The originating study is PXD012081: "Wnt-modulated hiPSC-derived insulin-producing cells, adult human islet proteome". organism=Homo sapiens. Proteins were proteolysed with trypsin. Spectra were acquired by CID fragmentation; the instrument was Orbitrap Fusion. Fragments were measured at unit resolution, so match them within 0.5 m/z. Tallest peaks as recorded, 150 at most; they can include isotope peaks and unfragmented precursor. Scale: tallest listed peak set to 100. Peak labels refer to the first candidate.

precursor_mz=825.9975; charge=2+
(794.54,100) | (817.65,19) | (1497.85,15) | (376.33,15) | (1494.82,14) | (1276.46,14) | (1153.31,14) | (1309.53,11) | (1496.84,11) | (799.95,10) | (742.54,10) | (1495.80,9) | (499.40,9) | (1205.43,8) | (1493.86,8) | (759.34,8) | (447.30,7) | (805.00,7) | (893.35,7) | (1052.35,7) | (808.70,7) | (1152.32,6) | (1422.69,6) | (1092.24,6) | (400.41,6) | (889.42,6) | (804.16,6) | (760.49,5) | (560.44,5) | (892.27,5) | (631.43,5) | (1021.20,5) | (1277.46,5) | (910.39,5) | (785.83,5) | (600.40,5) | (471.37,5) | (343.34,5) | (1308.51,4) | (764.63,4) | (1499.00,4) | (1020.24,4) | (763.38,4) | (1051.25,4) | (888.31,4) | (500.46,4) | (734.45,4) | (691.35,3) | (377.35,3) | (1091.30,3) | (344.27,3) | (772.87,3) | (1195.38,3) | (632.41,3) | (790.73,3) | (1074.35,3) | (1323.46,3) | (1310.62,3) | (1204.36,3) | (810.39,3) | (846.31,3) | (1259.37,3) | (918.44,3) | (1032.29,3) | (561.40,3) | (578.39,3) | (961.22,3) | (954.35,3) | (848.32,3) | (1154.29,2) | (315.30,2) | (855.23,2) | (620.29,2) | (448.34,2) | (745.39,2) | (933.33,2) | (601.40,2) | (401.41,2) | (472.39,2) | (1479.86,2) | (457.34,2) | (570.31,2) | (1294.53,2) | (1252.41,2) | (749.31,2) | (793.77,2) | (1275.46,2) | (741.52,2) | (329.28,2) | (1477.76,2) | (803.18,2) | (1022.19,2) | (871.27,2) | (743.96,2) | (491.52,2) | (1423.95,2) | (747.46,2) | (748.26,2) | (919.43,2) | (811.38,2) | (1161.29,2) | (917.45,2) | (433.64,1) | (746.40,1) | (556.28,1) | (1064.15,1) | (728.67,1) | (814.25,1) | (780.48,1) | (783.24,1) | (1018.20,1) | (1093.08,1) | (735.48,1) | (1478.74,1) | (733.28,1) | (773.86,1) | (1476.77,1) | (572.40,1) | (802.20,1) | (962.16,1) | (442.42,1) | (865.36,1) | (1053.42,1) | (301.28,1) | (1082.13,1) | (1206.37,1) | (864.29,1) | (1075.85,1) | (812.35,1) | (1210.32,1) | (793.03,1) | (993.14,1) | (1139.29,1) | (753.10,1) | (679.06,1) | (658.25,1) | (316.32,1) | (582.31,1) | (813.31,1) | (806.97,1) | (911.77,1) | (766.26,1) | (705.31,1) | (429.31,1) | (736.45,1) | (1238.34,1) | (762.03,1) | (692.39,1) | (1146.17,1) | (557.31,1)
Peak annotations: [(315.30, "a_1"), (343.34, "b_1"), (376.33, "y_1"), (377.35, "y_1 13C"), (400.41, "b_2"), (401.41, "b_2 13C"), (447.30, "y_2"), (448.34, "y_2 13C"), (471.37, "a_3"), (499.40, "b_3"), (500.46, "b_3 13C"), (560.44, "y_3"), (561.40, "y_3 13C"), (600.40, "b_4"), (601.40, "b_4 13C"), (631.43, "y_4"), (742.54, "y_5-NH3"), (745.39, "b_5-H2O"), (746.40, "b_5-H2O 13C"), (763.38, "b_5")]
Sequences that fit:
  (tmt)-LGVTYEQALAK(tmt)	99%
Precursor error: +2.8 ppm | Explained intensity: 16% | Bonds covered: 9 of 10 | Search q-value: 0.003 | Taxon: Homo sapiens | Observed mass: 1649.980 Da | Residues whose order the peaks leave open: E6-Q7